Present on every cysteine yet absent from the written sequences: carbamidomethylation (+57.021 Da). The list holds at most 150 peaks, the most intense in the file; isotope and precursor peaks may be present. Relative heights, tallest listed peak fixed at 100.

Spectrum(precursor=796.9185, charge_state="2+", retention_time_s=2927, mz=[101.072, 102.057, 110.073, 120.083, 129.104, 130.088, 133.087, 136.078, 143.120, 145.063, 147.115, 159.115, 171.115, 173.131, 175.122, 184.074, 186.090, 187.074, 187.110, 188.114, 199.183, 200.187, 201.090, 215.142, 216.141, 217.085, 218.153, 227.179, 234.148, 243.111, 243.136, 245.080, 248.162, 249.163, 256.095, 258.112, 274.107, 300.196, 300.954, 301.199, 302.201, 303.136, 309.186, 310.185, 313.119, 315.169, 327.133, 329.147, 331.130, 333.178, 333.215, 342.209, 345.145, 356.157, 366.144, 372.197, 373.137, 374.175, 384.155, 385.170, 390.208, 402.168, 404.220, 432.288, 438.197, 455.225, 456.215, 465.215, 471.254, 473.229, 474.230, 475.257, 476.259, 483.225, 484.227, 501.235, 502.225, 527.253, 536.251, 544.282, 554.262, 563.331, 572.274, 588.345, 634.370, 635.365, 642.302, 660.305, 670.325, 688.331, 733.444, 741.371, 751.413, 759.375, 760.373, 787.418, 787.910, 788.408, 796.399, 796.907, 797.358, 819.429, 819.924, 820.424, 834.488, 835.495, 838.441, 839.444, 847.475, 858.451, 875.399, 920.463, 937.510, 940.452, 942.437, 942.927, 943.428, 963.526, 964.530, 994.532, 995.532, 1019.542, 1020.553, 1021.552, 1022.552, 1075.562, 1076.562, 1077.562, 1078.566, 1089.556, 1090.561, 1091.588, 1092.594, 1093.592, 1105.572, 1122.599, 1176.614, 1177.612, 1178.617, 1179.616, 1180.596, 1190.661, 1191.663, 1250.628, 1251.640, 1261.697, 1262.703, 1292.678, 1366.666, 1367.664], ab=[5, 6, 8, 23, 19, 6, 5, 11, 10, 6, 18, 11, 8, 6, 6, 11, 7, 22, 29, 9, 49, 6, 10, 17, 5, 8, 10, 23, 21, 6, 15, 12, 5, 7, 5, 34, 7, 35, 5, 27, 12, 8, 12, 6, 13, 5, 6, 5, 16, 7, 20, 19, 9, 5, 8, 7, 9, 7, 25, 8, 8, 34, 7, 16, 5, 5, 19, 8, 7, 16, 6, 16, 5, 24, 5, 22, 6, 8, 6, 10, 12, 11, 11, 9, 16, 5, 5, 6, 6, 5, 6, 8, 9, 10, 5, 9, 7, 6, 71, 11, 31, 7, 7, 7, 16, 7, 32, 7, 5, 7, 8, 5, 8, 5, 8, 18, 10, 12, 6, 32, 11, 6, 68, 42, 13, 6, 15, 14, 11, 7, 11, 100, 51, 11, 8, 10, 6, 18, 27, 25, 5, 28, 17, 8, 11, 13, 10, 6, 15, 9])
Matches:
  LLDEQGVSYIAADAK, fairly confident, 90%
PTMs: none; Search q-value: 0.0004; Source protein: dTDP-4-dehydrorhamnose reductase (rfbD, A0A2R7ZYF1); Observed mass: 1591.822 Da
Ion assignments: 199.183 (a2) | 258.112 (AAD internal) | 994.532 (y10) | 838.441 (y8) | 227.179 (b2) | 129.104 (y1-H2O) | 342.209 (b3) | 147.115 (y1) | 475.257 (y5) | 1366.666 (y13) | 1251.640 (y12) | 995.532 (y10 iso1) | 136.078 (Imm-Y) | 218.153 (y2) | 1122.599 (y11) | 588.345 (y6) | 1367.664 (y13 iso1) | 751.413 (y7) | 937.510 (y9) | 1105.572 (y11-NH3) | 787.910 (p-H2O 2+) | 839.444 (y8 iso1) | 471.254 (b4) | 404.220 (y4) | 333.178 (y3) | 130.088 (y1-NH3) | 102.057 (Imm-E) | 788.408 (p-H2O 2+ iso1) | 200.187 (a2 iso1) | 476.259 (y5 iso1) | 315.169 (y3-H2O) | 101.072 (Imm-Q)
Likely interfering peptide: GSGEAVAGETVAMVVSK, 2+, precursor 796.42. Ions: 145.063 (b2) | 234.148 (y2) | 331.130 (b4) | 333.215 (y3) | 402.168 (b5) | 432.288 (y4) | 501.235 (b6) | 563.331 (y5) | 572.274 (b7) | 634.370 (y6) | 733.444 (y7) | 834.488 (y8) | 963.526 (y9) | 1020.553 (y10) | 1091.588 (y11) | 1190.661 (y12) | 1261.697 (y13)

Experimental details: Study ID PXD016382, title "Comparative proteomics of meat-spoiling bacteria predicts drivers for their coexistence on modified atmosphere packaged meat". The sample: material: bacterial cells; medium: meat simulation medium; time: exponential growth phase. Enzyme: trypsin. Instrument = Q Exactive HF-X; fragmentation = HCD.